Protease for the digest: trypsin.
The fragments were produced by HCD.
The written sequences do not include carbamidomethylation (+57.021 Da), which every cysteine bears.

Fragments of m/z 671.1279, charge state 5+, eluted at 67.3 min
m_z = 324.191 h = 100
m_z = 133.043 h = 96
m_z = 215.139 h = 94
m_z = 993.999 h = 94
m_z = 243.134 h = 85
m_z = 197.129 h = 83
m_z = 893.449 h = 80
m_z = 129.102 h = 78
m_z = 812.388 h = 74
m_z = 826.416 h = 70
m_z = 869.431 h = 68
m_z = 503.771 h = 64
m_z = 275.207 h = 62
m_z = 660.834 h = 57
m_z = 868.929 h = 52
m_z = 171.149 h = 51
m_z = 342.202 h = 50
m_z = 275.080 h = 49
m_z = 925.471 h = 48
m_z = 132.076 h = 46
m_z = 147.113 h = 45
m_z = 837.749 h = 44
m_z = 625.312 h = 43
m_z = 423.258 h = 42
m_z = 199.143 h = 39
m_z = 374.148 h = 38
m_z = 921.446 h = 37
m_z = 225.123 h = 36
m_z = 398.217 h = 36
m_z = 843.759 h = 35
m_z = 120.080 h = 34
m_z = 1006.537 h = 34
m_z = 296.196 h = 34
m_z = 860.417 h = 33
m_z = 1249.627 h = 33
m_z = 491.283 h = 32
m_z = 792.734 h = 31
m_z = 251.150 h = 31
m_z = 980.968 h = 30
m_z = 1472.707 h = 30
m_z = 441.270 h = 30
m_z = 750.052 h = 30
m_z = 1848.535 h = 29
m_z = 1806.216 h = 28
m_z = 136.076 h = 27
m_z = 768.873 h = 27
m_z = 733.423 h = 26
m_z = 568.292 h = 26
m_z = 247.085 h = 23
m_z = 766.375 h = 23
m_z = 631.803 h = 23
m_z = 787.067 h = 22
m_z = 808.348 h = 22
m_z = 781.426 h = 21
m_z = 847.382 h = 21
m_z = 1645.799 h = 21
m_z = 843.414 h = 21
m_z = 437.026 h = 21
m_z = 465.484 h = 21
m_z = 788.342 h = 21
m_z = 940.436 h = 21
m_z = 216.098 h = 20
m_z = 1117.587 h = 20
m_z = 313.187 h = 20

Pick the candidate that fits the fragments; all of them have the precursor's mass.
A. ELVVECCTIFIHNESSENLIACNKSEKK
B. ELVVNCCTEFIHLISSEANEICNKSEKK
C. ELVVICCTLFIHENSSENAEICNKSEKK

ELVVNCCTEFIHLISSEANEICNKSEKK, option B. Totals of matched b and y ions: 10 for A, 21 for B and 14 for C.

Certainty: 99%
Identified fragments:
* 147.11 = y1
* 275.21 = y2
* 491.28 = y4
* 733.42 = y6
* 893.45 = y7
* 1006.54 = y8
* 503.77 = y8++
* 568.29 = y9++
* 1249.63 = y10
* 625.31 = y10++
* 660.83 = y11++
* 768.87 = y13++
* 812.39 = y14++
* 868.93 = y15++
* 925.47 = y16++
* 994.00 = y17++
* 792.73 = y20+++
* 826.42 = y21+++
* 243.13 = b2
* 342.20 = b3
* 441.27 = b4
* 129.10 = y1-H2O
* 860.42 = y15-NH3++
* 225.12 = b2-H2O
* 324.19 = b3-H2O
* 423.26 = b4-H2O
* 215.14 = a2
* 171.15 = internal VV-CO
* 199.14 = internal VV
* 247.09 = internal NC-CO
* 251.15 = internal IH
* 275.08 = internal NC
* 313.19 = internal VVN
* 374.15 = internal VNC
* 398.22 = internal FIH
* 120.08 = imm F
* 133.04 = imm C(cam)
* 869.43 = y15++ isotope